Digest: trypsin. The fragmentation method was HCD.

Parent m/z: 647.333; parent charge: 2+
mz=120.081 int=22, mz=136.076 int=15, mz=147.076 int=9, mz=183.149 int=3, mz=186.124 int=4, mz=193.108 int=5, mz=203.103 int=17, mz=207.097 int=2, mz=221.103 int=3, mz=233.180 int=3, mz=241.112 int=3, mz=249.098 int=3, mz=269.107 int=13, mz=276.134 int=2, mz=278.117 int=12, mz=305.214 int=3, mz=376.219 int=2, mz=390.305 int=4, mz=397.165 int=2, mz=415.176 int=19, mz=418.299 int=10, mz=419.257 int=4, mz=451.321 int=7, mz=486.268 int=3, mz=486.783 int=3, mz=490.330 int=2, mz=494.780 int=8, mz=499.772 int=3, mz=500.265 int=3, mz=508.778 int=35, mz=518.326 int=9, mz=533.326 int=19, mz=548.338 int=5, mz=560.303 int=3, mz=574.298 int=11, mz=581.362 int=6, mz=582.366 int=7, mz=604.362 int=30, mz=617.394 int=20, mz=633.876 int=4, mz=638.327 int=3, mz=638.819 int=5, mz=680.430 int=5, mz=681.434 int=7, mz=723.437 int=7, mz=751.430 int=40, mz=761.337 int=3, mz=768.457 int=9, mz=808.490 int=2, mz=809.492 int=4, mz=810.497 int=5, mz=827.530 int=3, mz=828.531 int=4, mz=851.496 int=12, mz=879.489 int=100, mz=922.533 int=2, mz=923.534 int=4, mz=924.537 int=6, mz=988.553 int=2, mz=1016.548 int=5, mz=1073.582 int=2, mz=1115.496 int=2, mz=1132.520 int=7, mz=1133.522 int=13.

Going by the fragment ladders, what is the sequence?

At charge 2+, a precursor m/z of 647.333 gives a neutral mass of 1292.651 Da.

y series | from C-terminus | start H2O + H+ (19.018):
y1 147.076: +128.058 = Q
y2 278.117: +131.041 = M
y3 415.176: +137.059 = H
y ion 761.337: +346.161 = a gap, left open
From: last y ion; to: whole peptide (MH+); difference: 532.32 = maybe D + L/I, or E + V, after taking off the terminal +304.21; order not shown

b series, reading in from the N-terminus, initial value a proton (1.007):
b1 418.299: +417.292 = L/I with the terminal +304.21
b2 533.326: +115.027 = D
b3 604.362: +71.036 = A
b4 751.430: +147.068 = F
b5 879.489: +128.059 = Q
b6 1016.548: +137.059 = H
How far from the last b ion to MH+ minus water? 259.10 = maybe C(+57.02) + V, or M + Q; order not shown

Match = [+304.2071]-IDAFQHMQ, mass (calc.) = 1292.651 Da. Note that the steps do not separate L from I.

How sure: 99%
Fragment ions: 879.489 is b(5) | 751.430 is b(4) | 508.778 is b(6)^2 | 604.362 is b(3) | 120.081 is imm(F) | 533.326 is b(2) | 415.176 is y(3) | 269.107 is internal-HM | 278.117 is y(2) | 851.496 is a(5) | 574.298 is b(7)^2 | 418.299 is b(1) | 147.076 is y(1) | 723.437 is a(4) | 638.819 is parent-NH3^2 | 1016.548 is b(6) | 390.305 is a(1) | 761.337 is y(6) | 241.112 is internal-HM-CO | 500.265 is b(6)-NH3^2 | 305.214 is cleaved tag | 499.772 is b(6)-H2O^2 | 638.327 is parent-H2O^2 | 397.165 is y(3)-H2O | 276.134 is internal-FQ | 988.553 is a(6)